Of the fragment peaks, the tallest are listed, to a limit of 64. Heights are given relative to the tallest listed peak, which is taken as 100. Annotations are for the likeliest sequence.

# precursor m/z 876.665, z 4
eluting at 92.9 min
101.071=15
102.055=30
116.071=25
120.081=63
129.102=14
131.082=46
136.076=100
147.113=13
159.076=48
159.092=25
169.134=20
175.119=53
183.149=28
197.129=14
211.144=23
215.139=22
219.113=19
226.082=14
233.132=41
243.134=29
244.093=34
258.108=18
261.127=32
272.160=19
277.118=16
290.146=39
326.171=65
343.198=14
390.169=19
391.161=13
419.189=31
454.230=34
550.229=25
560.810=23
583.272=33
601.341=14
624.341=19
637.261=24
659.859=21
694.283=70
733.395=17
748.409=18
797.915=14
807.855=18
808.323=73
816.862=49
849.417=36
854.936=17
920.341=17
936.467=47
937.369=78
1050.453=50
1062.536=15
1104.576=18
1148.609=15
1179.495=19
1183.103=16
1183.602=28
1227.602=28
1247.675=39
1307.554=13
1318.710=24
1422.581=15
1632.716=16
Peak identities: 175.119 = y1 +R, 290.146 = y2 +D, 419.189 = y3 +E, 550.229 = y4 +M, 637.261 = y5 +S, 694.283 = y6 +G, 808.323 = y7 +N, 937.369 = y8 +E, 1050.453 = y9 +L, 1179.495 = y10 +E, 1307.554 = y11 +Q, 1422.581 = y12 +D, 1632.716 = y14 +PL, 816.862 = y14^2, 159.076 = b2 +SA, 272.160 = b3 +L, 1148.609 = b11, 1247.675 = b12 +V, 624.341 = b12^2, 1318.710 = b13 +A, 659.859 = b13^2, 733.395 = b14^2 +F, 797.915 = b15^2 +E, 854.936 = b16^2 +N, 936.467 = b17^2 +Y, 1227.602 = b22^2, 920.341 = y8-17, 807.855 = y14-18^2, 131.082 = a2, 183.149 = int PL-28, 211.144 = int PL, 215.139 = int EL-28, 219.113 = int AF, 226.082 = int EN-18, 243.134 = int EL, 244.093 = int EN, 258.108 = int QE, 277.118 = int FE, 326.171 = int PLD, 391.161 = int FEN, 454.230 = int PLDQ, 583.272 = int PLDQE, 101.071 = immonium Q, 102.055 = immonium E, 120.081 = immonium F, 136.076 = immonium Y
ID: SALDGNLLNHLVAFENYPLDQELENGSMEDR (0.99)
PTMs: none
Molecular formula: C150H231N41O54S
Calculated monoisotopic mass: 3502.6311 Da
Matched intensity: 80%
Backbone bonds with an ion: 21 of 30
From protein: Surfactin synthase subunit 2 (srfAB, Q04747)
Position in protein: 340-370
Protein's organism: Bacillus subtilis
Stretches of unproven order: S1-A2, D4-L11, P18-L19

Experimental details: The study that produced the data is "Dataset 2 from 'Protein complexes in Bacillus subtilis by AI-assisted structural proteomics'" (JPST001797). The material is from Bacillus subtilis subsp. subtilis str. 168. Cleavage enzyme: trypsin. The instrument was Q Exactive HF.